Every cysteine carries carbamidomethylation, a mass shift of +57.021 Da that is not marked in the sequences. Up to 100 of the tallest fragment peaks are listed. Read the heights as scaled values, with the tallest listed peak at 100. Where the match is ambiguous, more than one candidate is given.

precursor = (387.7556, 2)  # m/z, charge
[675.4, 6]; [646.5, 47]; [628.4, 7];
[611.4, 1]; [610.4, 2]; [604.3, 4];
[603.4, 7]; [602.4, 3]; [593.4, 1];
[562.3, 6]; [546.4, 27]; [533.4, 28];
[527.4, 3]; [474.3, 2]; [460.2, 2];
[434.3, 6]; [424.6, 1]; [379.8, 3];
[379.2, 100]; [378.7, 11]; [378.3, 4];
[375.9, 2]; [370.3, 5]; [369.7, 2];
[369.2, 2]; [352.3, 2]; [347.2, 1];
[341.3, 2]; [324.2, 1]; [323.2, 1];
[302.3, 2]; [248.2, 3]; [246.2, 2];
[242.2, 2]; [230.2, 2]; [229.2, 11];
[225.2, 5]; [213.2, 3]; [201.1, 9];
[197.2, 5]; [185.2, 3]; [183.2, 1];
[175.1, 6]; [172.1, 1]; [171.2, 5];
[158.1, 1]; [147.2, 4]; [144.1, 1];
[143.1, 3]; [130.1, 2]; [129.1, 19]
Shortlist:
1) KLVSVTK (confidence 0.99)
Precursor error: -5.7 ppm
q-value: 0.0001
Precursor neutral mass: 773.497 Da
Fragment assignments: 379.2 is parent-H2O++ | 646.5 is y6 | 533.4 is y5 | 129.1 is y1-H2O | 434.3 is y4 | 225.2 is b2-NH3 | 147.2 is y1 | 248.2 is y2 | 527.4 is b5

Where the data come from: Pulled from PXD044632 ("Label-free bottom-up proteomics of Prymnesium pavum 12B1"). The sample was taken from Prymnesium parvum. Proteins were digested with trypsin. Measured on Orbitrap Fusion (CID). Expect fragment mass errors of up to 0.5 m/z.